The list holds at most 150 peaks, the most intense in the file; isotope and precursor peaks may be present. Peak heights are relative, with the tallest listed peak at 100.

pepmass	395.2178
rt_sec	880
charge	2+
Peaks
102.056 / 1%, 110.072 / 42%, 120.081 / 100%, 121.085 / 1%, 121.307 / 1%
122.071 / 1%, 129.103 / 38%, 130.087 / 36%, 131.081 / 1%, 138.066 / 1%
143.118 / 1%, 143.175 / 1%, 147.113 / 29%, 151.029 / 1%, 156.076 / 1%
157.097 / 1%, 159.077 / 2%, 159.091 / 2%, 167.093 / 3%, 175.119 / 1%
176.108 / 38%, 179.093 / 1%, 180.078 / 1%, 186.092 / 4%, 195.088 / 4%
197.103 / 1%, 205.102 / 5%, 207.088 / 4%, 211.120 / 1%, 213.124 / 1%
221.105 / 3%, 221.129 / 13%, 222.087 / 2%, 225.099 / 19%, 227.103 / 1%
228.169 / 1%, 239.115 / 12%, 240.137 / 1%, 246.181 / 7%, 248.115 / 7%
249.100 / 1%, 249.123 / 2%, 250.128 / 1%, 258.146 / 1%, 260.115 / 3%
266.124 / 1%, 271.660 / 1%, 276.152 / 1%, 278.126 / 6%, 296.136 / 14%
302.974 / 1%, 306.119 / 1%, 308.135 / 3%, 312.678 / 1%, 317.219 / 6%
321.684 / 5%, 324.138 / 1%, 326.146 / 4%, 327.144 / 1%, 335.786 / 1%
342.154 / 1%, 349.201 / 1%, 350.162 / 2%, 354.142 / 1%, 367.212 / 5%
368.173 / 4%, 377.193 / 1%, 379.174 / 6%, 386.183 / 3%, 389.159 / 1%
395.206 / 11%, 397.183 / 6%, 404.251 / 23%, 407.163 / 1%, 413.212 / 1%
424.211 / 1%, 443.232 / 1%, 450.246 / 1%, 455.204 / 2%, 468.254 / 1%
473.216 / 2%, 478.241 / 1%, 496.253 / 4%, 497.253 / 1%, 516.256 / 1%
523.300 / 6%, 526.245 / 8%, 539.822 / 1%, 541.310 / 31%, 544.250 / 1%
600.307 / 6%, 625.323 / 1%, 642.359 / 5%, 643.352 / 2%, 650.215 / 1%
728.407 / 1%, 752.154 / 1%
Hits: {"FTHSAVK": 0.99}
Calculated mass: 788.4181 Da | Precursor error: +3.7 ppm | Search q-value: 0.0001 | Residues the ladder does not order: none
Ions assigned: 147.113 y(1), 246.181 y(2), 317.219 y(3), 404.251 y(4), 541.310 y(5), 642.359 y(6), 321.684 y(6)^2, 249.123 b(2), 386.183 b(3), 473.216 b(4), 544.250 b(5), 129.103 y(1)-H2O, 130.087 y(1)-NH3, 228.169 y(2)-H2O, 523.300 y(5)-H2O, 312.678 y(6)-H2O^2, 368.173 b(3)-H2O, 455.204 b(4)-H2O, 526.245 b(5)-H2O, 221.129 a(2), 516.256 a(5), 131.081 int(SA-CO), 159.077 int(SA), 197.103 int(HS-CO), 207.088 int(HS-H2O), 211.120 int(TH-CO), 221.105 int(TH-H2O), 225.099 int(HS), 239.115 int(TH), 240.137 int(SAV-H2O), 258.146 int(SAV), 278.126 int(HSA-H2O), 296.136 int(HSA), 308.135 int(THS-H2O), 326.146 int(THS), 395.206 int(HSAV), 397.183 int(THSA), 110.072 imm H, 120.081 imm F, 121.085 imm F iso1, 250.128 b(2) iso1

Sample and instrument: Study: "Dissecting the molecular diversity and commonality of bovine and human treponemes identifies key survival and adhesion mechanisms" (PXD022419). The sample: organism: Treponema sp. T19; material: cell pellet. Enzymatic digestion was performed using trypsin. The data come from Q Exactive.